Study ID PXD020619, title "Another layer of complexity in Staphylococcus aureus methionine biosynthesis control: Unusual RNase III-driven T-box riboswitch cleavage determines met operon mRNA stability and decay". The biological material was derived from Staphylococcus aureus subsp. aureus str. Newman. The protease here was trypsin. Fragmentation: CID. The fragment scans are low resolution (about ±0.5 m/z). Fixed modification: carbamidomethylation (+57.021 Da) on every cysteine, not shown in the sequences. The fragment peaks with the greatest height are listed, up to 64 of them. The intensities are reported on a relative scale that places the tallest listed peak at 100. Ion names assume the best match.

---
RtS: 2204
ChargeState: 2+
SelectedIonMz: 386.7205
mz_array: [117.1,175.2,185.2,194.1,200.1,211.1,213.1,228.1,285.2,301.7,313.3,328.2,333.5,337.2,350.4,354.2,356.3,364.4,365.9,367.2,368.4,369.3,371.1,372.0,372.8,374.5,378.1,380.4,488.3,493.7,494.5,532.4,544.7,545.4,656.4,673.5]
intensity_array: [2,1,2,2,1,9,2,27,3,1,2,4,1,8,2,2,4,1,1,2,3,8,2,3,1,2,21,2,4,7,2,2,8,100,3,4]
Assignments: 185.2 -> y1 +R(+10.01), 488.3 -> y4 +VGF, 545.4 -> y5 +G, 673.5 -> y6 +Q, 337.2 -> y6^2+, 228.1 -> b2 +VQ, 285.2 -> b3 +G, 656.4 -> y6-NH3, 211.1 -> b2-NH3, 356.3 -> a4, 378.1 -> p-H2O^2+
Best candidate: VQGVGFR(+10.01)
P(correct): 0.98
Other contenders: none
Modified residues: a heavy SILAC label on R7
Formula: C28[13C]6H55N7[15N]4O9
Error: -0.3 ppm
Cleavages seen: 4 of 6
From protein: Acylphosphatase (acyP, A6QGV5)
Position in protein: 12-18
Organism: Staphylococcus aureus
Precursor neutral mass: 771.426 Da
Residues whose order the peaks leave open: V4-F6